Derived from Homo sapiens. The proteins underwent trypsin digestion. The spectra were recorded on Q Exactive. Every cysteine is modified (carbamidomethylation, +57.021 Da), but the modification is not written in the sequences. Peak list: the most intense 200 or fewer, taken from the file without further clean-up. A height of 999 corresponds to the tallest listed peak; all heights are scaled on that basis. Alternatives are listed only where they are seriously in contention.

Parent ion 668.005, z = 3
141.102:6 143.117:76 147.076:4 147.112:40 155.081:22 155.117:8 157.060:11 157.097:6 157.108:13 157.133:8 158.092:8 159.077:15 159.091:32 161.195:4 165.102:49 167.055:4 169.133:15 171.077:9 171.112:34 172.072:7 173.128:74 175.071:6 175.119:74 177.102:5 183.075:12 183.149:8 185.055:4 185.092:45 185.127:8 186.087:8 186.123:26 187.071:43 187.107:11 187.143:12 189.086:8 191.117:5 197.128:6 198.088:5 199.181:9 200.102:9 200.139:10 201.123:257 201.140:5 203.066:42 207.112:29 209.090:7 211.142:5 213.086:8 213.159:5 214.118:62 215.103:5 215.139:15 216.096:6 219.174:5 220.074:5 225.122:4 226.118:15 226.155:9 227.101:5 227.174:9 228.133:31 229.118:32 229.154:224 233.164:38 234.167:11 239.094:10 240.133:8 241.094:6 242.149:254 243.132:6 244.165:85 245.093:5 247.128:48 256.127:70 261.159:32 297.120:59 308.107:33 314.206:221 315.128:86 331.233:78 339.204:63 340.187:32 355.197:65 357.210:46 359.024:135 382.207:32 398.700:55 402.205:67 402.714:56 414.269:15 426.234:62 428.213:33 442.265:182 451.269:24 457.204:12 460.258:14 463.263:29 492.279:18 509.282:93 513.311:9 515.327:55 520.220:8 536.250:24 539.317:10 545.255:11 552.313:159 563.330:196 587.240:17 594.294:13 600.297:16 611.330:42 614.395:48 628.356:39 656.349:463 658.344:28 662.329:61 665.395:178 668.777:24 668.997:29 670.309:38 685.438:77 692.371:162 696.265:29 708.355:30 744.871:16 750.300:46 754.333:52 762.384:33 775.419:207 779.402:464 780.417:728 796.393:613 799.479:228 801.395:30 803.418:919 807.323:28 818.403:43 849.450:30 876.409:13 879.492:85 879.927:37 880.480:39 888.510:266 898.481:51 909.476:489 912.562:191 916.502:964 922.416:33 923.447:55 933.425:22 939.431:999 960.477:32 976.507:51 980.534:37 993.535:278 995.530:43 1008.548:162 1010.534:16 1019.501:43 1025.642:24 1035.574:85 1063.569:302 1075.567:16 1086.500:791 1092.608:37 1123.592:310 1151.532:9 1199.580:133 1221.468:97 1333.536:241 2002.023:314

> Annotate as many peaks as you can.
y1 147.112 | internal PS-CO 157.097 | internal SA 159.077 | internal PS 185.092 | y2-H2O 226.155 | internal FL-CO 233.164 | internal FL-CO isotope 234.167 | y2 244.165 | internal PSA 256.127 | internal FL 261.159 | internal FC 308.107 | b5 509.282 | y4 563.330 | y9++ 600.297 | a6 628.356 | b6 656.349 | p-NH3+++ 662.329 | y5 692.371 | a7 775.419 | y6 779.402 | b7 803.418 | b14++ 879.927 | a8 888.510 | b8 916.502 | y15++ 923.447 | y7 939.431 | a9 1035.574 | b9 1063.569 | y8 1086.500 | y9 1199.580

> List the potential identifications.
RPPSAFFLFCSEYRPK
P(correct): 0.99

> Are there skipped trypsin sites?
None were missed.

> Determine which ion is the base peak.
At m/z 939.431: y7, corresponding to the last 7 residues (CSEYRPK), charge 1+.

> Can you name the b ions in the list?
b5, b6, b7, b8, b9 and b14.

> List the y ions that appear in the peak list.
y1, y2, y4, y5, y6, y7, y8, y9 and y15.